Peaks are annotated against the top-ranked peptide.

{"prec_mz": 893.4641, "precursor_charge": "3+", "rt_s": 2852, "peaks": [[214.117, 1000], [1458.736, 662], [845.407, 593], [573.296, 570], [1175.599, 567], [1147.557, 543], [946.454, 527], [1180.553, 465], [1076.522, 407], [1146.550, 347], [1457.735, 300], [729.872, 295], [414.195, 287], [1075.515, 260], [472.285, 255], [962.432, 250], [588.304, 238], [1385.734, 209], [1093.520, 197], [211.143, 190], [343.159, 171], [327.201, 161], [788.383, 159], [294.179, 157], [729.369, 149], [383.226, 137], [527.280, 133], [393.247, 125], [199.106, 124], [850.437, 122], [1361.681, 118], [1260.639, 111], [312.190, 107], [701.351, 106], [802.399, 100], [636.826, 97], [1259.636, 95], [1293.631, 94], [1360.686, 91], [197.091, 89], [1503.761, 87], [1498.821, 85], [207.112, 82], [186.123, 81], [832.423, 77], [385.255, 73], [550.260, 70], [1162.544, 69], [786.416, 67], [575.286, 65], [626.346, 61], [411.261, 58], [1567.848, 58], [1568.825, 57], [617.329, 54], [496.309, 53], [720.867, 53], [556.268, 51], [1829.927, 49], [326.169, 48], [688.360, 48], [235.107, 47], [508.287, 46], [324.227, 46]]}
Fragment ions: a2 = 186.123, int(PT) = 199.106, int(SF-CO) = 207.112, int(PL) = 211.143, b2 = 214.117, int(SF) = 235.107, int(PLI) = 324.227, int(PEV) = 326.169, b3 = 343.159, int(PLIS) = 411.261, b4 = 414.195, b5 = 527.280, y5-NH3 = 556.268, y5 = 573.296, b11(2+) = 588.304, b6 = 626.346, b12(2+) = 636.826, y6 = 701.351, y7 = 788.383, b8-H2O = 832.423, y8 = 845.407, b8 = 850.437, y9 = 946.454, y10-H2O = 1075.515, b10 = 1076.522, y10 = 1093.520, y11-H2O = 1162.544, b11 = 1175.599, y11 = 1180.553, y12 = 1293.631, b13 = 1385.734, b14 = 1498.821, y14 = 1503.761, b15-H2O = 1567.848
Proposed sequence: (+57.02)-VGEALVSHPEVPLISFTGSQPTAER, probability 55%
Precursor neutral mass: 2677.370 Da

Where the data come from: Digestion enzyme: trypsin. The technique used to fragment the peptides was HCD.